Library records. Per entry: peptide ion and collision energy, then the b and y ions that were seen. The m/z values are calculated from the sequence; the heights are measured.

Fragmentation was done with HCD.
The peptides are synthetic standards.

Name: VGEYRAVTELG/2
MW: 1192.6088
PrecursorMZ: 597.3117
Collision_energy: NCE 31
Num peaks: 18
157.0972 6 b2
189.1234 36 y2
286.1397 4 b3
318.1660 2 y3
388.2085 3 b7^2
419.2137 2 y4
438.7323 6 b8^2
503.2536 15 b9^2
559.7957 1 b10^2
605.3042 4 b5
676.3413 8 b6
745.4203 2 y7
775.4097 23 b7
876.4574 15 b8
908.4836 5 y8
1005.5000 100 b9
1037.5262 3 y9
1094.5476 8 y10

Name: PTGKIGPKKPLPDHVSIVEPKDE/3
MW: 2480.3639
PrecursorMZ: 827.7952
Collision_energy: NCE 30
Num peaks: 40
199.1077 8 b2
256.1292 3 b3
263.0874 5 y2
384.2242 24 b4
391.1823 12 y3
454.2898 4 b9^2
488.2351 100 y4
497.3082 22 b5
554.3297 8 b6
559.3582 12 b11^2
576.7984 10 y10^2
607.8846 2 b12^2
617.2777 9 y5
665.3981 17 b13^2
682.8383 11 y12^2
716.3461 7 y6
733.9276 17 b14^2
783.4617 35 b15^2
787.9067 5 y14^2
826.9778 12 b16^2
829.4302 3 y7
851.9542 2 y15^2
883.5198 17 b17^2
907.5724 10 b9
916.4622 25 y8
933.0540 22 b18^2
964.5280 5 y17^2
993.0388 15 y18^2
997.5753 78 b19^2
1015.5306 6 y9
1049.5808 6 y19^2
1110.1492 2 b21^2
1117.7092 10 b11
1142.1390 3 y21^2
1152.5895 7 y10
1192.6628 2 y22^2
1267.6165 1 y11
1329.7889 5 b13
1364.6692 6 y12
1574.8060 4 y14

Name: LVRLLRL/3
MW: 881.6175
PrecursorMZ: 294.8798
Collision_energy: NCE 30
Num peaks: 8
132.1019 2 y1
288.2030 7 y2
335.7398 15 y5^2
369.2609 4 b3
385.2740 100 y6^2
401.2871 16 y3
482.3449 9 b4
514.3712 17 y4

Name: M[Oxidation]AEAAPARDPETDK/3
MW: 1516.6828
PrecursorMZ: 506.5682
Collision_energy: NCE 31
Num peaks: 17
147.1128 22 y1
219.0798 31 b2
262.1397 15 y2
348.1224 16 b3
363.1874 20 y3
419.1595 4 b4
466.2276 4 y8^2
492.2300 2 y4
514.7540 100 y9^2
550.2725 36 y10^2
585.7911 85 y11^2
589.2828 76 y5
650.3124 84 y12^2
685.8309 44 y13^2
704.3098 2 y6
1028.5007 13 y9
1099.5378 2 y10

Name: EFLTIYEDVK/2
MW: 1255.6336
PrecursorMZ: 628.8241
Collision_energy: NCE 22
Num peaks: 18
147.1128 4 y1
246.1812 8 y2
277.1183 31 b2
361.2082 5 y3
390.2024 11 b3
434.2266 7 y7^2
490.2508 14 y4
490.7686 10 y8^2
491.2500 9 b4
564.3028 2 y9^2
604.3341 3 b5
653.3141 100 y5
766.3981 54 y6
767.3974 13 b6
867.4458 77 y7
980.5299 42 y8
1011.4670 1 b8
1127.5983 1 y9

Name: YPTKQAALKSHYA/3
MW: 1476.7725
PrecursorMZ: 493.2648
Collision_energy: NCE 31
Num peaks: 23
253.1183 40 y2
261.1234 14 b2
303.1557 7 y5^2
359.6978 7 y6^2
362.1711 5 b3
380.7030 7 b7^2
390.1772 7 y3
437.2451 33 b8^2
477.2092 16 y4
490.2660 9 b4
494.7642 7 y9^2
558.8116 33 y10^2
605.3042 30 y5
609.3355 74 y11^2
613.3380 67 b11^2
657.8619 100 y12^2
689.3617 7 b6
718.3882 19 y6
760.3988 9 b7
789.4254 12 y7
860.4625 14 y8
873.4828 7 b8
988.5211 14 y9

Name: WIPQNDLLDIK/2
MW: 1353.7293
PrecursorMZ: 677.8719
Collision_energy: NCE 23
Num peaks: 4
260.1969 3 y2
300.1707 16 b2
528.2902 100 y9^2
1055.5731 38 y9

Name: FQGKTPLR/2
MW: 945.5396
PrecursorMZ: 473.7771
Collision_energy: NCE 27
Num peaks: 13
175.1190 6 y1
276.1343 31 b2
333.1557 4 b3
336.2136 4 y6^2
385.2558 10 y3
400.2429 15 y7^2
461.2507 2 b4
486.3035 20 y4
562.2984 3 b5
614.3984 7 y5
671.4199 100 y6
772.4352 2 b7
799.4785 2 y7

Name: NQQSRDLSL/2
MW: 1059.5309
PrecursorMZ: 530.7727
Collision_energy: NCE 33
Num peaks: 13
132.1019 29 y1
219.1339 47 y2
243.1088 29 b2
365.1674 13 b6^2
371.1674 6 b3
603.3461 10 y5
614.3005 4 b5
690.3781 59 y6
729.3275 32 b6
818.4366 100 y7
842.4115 24 b7
929.4435 24 b8
946.4952 3 y8